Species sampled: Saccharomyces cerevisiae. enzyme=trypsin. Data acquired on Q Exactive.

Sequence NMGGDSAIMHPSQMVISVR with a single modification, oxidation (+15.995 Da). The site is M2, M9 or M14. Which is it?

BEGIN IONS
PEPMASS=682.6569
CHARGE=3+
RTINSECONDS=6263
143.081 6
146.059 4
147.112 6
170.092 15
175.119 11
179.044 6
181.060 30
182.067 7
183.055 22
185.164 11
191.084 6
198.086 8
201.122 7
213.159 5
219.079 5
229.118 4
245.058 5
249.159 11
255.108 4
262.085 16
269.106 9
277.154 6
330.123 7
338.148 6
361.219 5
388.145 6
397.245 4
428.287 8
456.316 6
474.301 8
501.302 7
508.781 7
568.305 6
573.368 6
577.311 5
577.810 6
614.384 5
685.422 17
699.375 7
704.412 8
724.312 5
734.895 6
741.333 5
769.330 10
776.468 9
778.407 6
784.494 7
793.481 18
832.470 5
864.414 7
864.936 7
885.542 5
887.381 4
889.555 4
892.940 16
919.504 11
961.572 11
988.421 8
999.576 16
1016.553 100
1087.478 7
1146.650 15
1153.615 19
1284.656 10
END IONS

The signal assigned to b2 at 262.085, y17(2+) at 892.940 and y11 at 1284.656 is compatible with M2 and not with M9. For b2 at 262.085, y9 at 1016.553 and y10 at 1153.615, M2 gives a match and placement on M14 gives none. Result: site M2, NM[Oxidation]GGDSAIMHPSQMVISVR.

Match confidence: firm, 99%
Ions assigned:
175.119 → y1
361.219 → y3
474.301 → y4
573.368 → y5
704.412 → y6
832.470 → y7
919.504 → y8
1016.553 → y9
508.781 → y9(2+)
1153.615 → y10
577.311 → y10(2+)
1284.656 → y11
699.375 → y12(2+)
734.895 → y13(2+)
778.407 → y14(2+)
892.940 → y17(2+)
262.085 → b2
568.305 → y10-H2O(2+)
198.086 → b2-CH4SO
245.058 → b2-NH3
255.108 → b3-CH4SO
185.164 → int. VI-CO
201.122 → int. IS
213.159 → int. VI
269.106 → int. MH
577.810 → y10(2+) isotope